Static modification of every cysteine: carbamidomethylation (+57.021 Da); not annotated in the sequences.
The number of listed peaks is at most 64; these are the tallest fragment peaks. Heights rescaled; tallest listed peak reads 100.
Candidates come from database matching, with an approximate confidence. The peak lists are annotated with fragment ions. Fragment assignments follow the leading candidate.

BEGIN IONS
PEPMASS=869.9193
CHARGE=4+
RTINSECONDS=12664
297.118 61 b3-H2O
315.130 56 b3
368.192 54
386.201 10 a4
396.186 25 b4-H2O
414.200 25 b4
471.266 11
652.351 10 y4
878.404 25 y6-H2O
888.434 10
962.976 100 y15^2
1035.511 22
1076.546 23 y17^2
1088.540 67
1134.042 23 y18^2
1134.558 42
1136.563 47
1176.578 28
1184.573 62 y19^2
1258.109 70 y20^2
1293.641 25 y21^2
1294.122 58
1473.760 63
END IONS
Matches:
- EANVVGGTYAFTDNLSTSLYYSKVEDYWRK (90%)
Molecular formula: C158H230N38O51
Calculated monoisotopic mass: 3475.6572 Da
Share of listed intensity explained: 56%
Bonds covered: 9 of 29
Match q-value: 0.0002
From protein: Basic-amino-acid specific porin OprD (oprD, Q88NK1)
Observed mass: 3475.648 Da

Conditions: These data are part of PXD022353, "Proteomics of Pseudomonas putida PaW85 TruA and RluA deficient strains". Organism(s): Pseudomonas putida KT2440. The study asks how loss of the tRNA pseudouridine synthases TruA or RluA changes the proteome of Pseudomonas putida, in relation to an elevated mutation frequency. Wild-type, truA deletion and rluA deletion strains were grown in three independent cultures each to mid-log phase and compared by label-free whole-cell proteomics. The proteins were cleaved with trypsin. Spectra were acquired on LTQ Orbitrap XL.